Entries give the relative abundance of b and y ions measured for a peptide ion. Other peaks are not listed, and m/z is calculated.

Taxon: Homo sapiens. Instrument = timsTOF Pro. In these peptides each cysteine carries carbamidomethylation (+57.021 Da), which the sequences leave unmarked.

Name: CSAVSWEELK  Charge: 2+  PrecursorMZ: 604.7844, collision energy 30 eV
pic 319.107 / 0.85 [b3]
pic 418.175 / 0.88 [b4]
pic 505.208 / 0.60 [b5]
pic 704.361 / 1.00 [y5]
pic 791.393 / 0.83 [y6]
pic 890.462 / 0.36 [y7]
pic 961.499 / 0.62 [y8]

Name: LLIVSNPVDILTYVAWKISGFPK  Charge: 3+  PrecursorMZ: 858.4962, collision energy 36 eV
pic 227.175 / 0.53 [b2]
pic 244.166 / 0.17 [y2]
pic 340.259 / 1.00 [b3]
pic 391.234 / 0.06 [y3]
pic 439.328 / 0.52 [b4]
pic 448.255 / 0.11 [y4]
pic 481.777 / 0.15 [y8²⁺]
pic 526.360 / 0.15 [b5]
pic 535.287 / 0.16 [y5]
pic 566.829 / 0.18 [y10²⁺]
pic 640.403 / 0.17 [b6]
pic 648.361 / 0.15 [y11²⁺]
pic 648.372 / 0.10 [y6]
pic 698.885 / 0.14 [y12²⁺]
pic 737.456 / 0.08 [b7]
pic 755.427 / 0.22 [y13²⁺]
pic 776.466 / 0.19 [y7]
pic 811.969 / 0.09 [y14²⁺]
pic 836.524 / 0.06 [b8]
pic 869.482 / 0.15 [y15²⁺]
pic 919.017 / 0.15 [y16²⁺]
pic 951.551 / 0.03 [b9]
pic 962.546 / 0.18 [y8]
pic 963.559 / 0.08 [b17²⁺]
pic 967.543 / 0.33 [y17²⁺]
pic 1020.101 / 0.12 [b18²⁺]
pic 1024.564 / 0.10 [y18²⁺]
pic 1033.583 / 0.09 [y9]
pic 1064.635 / 0.13 [b10]
pic 1068.080 / 0.99 [y19²⁺]
pic 1117.615 / 0.54 [y20²⁺]
pic 1132.651 / 0.14 [y10]
pic 1165.662 / 0.14 [b21²⁺]
pic 1174.157 / 0.21 [y21²⁺]
pic 1177.719 / 0.11 [b11]
pic 1230.699 / 0.03 [y22²⁺]
pic 1295.715 / 0.14 [y11]
pic 1396.762 / 0.12 [y12]
pic 1509.846 / 0.07 [y13]
pic 1622.930 / 0.13 [y14]

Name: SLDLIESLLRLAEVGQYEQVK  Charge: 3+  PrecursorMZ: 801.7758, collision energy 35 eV
pic 429.234 / 0.64 [b4]
pic 632.333 / 0.39 [y11²⁺]
pic 851.426 / 0.63 [y7]
pic 866.983 / 0.36 [y15²⁺]
pic 931.505 / 0.94 [y16²⁺]
pic 988.047 / 0.54 [y17²⁺]
pic 1044.589 / 1.00 [y18²⁺]
pic 1102.102 / 0.51 [y19²⁺]

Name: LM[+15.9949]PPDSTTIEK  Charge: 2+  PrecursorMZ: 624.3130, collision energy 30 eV
pic 261.127 / 0.69 [b2]
pic 276.155 / 0.67 [y2]
pic 455.232 / 0.34 [b4]
pic 591.335 / 0.27 [y5]
pic 678.367 / 0.39 [y6]
pic 859.387 / 0.56 [b8]
pic 890.447 / 0.43 [y8]
pic 972.471 / 0.40 [b9]
pic 987.499 / 1.00 [y9]
pic 1101.513 / 0.65 [b10]

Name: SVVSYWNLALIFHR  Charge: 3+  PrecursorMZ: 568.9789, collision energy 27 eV
pic 286.176 / 0.43 [b3]
pic 312.178 / 0.58 [y2]
pic 572.330 / 1.00 [y4]
pic 585.333 / 0.87 [y9²⁺]
pic 685.414 / 0.08 [y5]
pic 710.380 / 0.97 [y11²⁺]
pic 756.452 / 0.65 [y6]
pic 1169.658 / 0.43 [y9]

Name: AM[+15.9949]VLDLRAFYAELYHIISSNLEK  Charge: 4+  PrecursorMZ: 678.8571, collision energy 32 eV
pic 546.259 / 0.49 [b5]
pic 677.346 / 0.75 [y6]
pic 723.385 / 0.72 [y12²⁺]
pic 790.430 / 0.57 [y7]
pic 903.515 / 1.00 [y8]

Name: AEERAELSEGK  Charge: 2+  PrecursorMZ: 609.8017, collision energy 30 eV
pic 533.293 / 1.00 [y5]
pic 686.310 / 0.76 [b6]
pic 799.394 / 0.53 [b7]
pic 886.427 / 0.91 [b8]
pic 1015.469 / 0.74 [b9]

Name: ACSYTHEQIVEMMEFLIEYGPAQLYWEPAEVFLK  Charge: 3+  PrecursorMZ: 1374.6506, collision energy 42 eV
pic 407.265 / 0.16 [y3]
pic 506.334 / 1.00 [y4]
pic 635.376 / 0.34 [y5]
pic 803.466 / 0.45 [y7]
pic 845.946 / 0.62 [y14²⁺]
pic 874.456 / 0.68 [y15²⁺]
pic 928.886 / 0.61 [b15²⁺]
pic 932.509 / 0.50 [y8]
pic 985.428 / 0.61 [b16²⁺]
pic 1041.970 / 0.52 [b17²⁺]
pic 1106.492 / 0.28 [b18²⁺]
pic 1118.588 / 0.50 [y9]
pic 1188.023 / 0.51 [b19²⁺]
pic 1271.649 / 0.77 [y21²⁺]
pic 1281.651 / 0.37 [y10]

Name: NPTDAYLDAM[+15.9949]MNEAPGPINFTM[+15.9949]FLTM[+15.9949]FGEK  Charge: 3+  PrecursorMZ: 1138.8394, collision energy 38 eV
pic 775.362 / 0.20 [b7]
pic 854.410 / 1.00 [y14²⁺]
pic 931.447 / 0.33 [y16²⁺]
pic 988.481 / 0.44 [y8]
pic 1239.502 / 0.58 [b11]

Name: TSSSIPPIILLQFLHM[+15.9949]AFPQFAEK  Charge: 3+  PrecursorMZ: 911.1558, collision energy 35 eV
pic 363.151 / 0.77 [b4]
pic 476.235 / 0.87 [b5]
pic 573.288 / 0.73 [b6]
pic 622.320 / 0.42 [y5]
pic 719.372 / 0.58 [y6]
pic 937.478 / 0.24 [y8]
pic 1128.616 / 1.00 [y19²⁺]
pic 1185.158 / 0.94 [y20²⁺]

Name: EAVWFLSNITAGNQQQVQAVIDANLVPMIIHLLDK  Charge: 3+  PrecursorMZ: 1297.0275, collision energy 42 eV
pic 486.235 / 0.68 [b4]
pic 488.308 / 0.37 [y4]
pic 540.318 / 0.85 [y9²⁺]
pic 625.367 / 0.59 [y5]
pic 633.303 / 0.64 [b5]
pic 703.415 / 1.00 [y12²⁺]
pic 738.451 / 0.60 [y6]
pic 738.934 / 0.60 [y13²⁺]
pic 746.387 / 0.71 [b6]
pic 796.447 / 0.94 [y14²⁺]
pic 833.419 / 0.58 [b7]
pic 851.535 / 0.44 [y7]
pic 852.990 / 0.69 [y15²⁺]
pic 938.042 / 0.81 [y17²⁺]
pic 947.462 / 0.62 [b8]
pic 1002.072 / 0.68 [y18²⁺]
pic 1051.606 / 0.59 [y19²⁺]
pic 1060.546 / 0.83 [b9]
pic 1079.628 / 0.85 [y9]
pic 1115.635 / 0.69 [y20²⁺]
pic 1161.594 / 0.41 [b10]
pic 1178.697 / 0.75 [y10]
pic 1179.664 / 0.85 [y21²⁺]
pic 1232.631 / 0.52 [b11]
pic 1243.694 / 0.86 [y22²⁺]
pic 1289.652 / 0.81 [b12]
pic 1291.781 / 0.20 [y11]
pic 1329.226 / 0.70 [y24²⁺]
pic 1364.744 / 0.15 [y25²⁺]
pic 1403.695 / 0.40 [b13]
pic 1405.824 / 0.09 [y12]
pic 1415.268 / 0.30 [y26²⁺]
pic 1572.348 / 0.39 [y29²⁺]